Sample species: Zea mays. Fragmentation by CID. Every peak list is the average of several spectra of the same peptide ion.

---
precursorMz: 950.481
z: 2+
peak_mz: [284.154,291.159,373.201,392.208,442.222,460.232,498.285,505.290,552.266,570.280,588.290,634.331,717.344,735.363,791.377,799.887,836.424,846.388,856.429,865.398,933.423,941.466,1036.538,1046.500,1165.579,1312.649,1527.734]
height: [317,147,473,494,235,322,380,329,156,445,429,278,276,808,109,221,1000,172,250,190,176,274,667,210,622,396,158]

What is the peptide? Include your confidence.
{"STIASQFESITTEITSGK": "very strong, 99%"}

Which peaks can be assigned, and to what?
ion	m/z
b3-H2O	284.154
y3	291.159
b4	373.201
y4	392.208
b5-H2O	442.222
b5	460.232
y5	505.290
b6-H2O	570.280
b6	588.290
y6	634.331
b7-H2O	717.344
b7	735.363
y15-NH3++	791.377
y15++	799.887
y8	836.424
b8-H2O	846.388
y16++	856.429
b9-H2O	933.423
prec-H2O++	941.466
y10	1036.538
b10-H2O	1046.500
y12	1312.649
y14	1527.734

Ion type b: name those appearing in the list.
b4, b5, b6 and b7.

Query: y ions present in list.
y3, y4, y5, y6, y8, y10, y12, y14, y15 and y16.

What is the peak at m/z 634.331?
What appears at m/z 634.331 is y6, namely the last 6 residues (EITSGK), charge 1+.

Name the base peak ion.
Assignment for m/z 836.424: y8, i.e. the last 8 residues (TTEITSGK), charge 1+.